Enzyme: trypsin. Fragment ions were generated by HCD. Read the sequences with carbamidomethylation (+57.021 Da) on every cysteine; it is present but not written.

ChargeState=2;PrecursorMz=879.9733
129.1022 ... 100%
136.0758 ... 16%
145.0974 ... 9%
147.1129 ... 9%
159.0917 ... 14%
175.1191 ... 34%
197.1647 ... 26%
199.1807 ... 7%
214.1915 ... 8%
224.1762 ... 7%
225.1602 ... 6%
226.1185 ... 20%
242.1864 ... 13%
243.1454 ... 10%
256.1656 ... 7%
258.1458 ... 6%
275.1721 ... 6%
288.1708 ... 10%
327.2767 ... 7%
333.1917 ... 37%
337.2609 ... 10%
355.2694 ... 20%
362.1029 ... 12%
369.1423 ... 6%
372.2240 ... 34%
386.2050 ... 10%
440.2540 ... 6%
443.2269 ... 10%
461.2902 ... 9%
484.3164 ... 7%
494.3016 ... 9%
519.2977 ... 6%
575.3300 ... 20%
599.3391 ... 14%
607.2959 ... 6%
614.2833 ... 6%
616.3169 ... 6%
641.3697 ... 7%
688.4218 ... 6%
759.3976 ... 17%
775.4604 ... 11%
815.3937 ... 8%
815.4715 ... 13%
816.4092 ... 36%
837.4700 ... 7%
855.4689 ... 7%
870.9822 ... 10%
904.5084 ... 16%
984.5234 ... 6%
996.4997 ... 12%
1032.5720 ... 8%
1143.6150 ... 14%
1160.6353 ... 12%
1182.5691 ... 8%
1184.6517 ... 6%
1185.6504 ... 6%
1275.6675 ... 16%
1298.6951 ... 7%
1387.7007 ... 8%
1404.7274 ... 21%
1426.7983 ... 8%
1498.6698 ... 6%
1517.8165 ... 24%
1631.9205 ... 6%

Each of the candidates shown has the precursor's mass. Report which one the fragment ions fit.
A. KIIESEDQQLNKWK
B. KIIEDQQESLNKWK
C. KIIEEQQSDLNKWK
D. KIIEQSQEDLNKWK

KIIEDQQESLNKWK (B). Matching b and y ions: 9 for A, 12 for B, 9 for C and 9 for D.

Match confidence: 99%
Marked peaks: 129.1022 -> y1-H2O, 147.1129 -> y1, 159.0917 -> imm. W, 214.1915 -> a2, 224.1762 -> b2-H2O, 225.1602 -> b2-NH3, 242.1864 -> b2, 327.2767 -> a3, 333.1917 -> y2, 337.2609 -> b3-H2O, 355.2694 -> b3, 461.2902 -> y3, 484.3164 -> b4, 575.3300 -> y4, 599.3391 -> b5, 688.4218 -> y5, 759.3976 -> y12²⁺, 775.4604 -> y6, 855.4689 -> b7, 870.9822 -> parent-H2O²⁺